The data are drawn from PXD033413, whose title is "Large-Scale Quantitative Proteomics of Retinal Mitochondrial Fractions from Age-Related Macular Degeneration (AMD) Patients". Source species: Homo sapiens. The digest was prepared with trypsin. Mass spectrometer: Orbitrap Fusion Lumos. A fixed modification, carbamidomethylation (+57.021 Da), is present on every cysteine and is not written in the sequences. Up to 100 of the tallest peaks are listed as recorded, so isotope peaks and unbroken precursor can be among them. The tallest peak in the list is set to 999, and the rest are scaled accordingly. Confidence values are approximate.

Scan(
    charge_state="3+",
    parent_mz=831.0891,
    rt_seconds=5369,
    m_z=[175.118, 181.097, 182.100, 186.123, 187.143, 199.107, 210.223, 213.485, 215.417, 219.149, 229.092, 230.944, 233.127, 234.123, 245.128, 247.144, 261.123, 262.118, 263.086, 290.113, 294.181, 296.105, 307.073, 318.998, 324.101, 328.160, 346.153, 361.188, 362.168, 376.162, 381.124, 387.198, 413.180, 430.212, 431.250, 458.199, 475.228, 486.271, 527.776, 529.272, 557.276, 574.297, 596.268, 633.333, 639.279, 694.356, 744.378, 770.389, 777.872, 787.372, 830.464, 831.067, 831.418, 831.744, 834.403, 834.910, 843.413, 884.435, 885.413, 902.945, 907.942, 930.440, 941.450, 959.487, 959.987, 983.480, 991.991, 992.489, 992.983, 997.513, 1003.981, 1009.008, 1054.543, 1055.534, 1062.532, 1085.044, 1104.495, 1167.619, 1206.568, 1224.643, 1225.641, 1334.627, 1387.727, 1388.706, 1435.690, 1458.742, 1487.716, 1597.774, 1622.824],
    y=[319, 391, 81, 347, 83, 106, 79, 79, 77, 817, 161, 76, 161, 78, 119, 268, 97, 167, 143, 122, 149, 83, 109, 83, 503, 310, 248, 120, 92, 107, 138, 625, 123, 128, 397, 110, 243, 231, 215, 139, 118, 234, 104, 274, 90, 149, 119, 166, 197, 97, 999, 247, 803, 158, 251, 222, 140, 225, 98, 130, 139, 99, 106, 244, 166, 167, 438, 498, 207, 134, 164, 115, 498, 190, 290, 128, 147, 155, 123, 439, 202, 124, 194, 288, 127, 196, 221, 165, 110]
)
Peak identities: y4 = 431.25 | y11 = 1206.57 | y12 = 1334.63 | y13 = 1435.69 | y16++ = 902.95 | y17++ = 959.49 | y18++ = 1009.01 | b2 = 247.14 | b3 = 361.19 | b4 = 475.23 | b5 = 574.30 | b4-NH3 = 458.20 | b5-NH3 = 557.28 | a2 = 219.15 | int. NNV = 328.16 | int. FNN = 376.16 | y17++ iso1 = 959.99
Rank 1: VFNNVLLQQTQHLDSHGEPTIT (confidence 0.90)
Formula: C109H171N31O36
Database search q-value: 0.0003
Taxon: Homo sapiens
Neutral mass: 2490.245 Da
Peptide ends: one end was not made by the enzyme
Order taken from the database: V1-F2, L7-Q9, H12-E18, P19-T22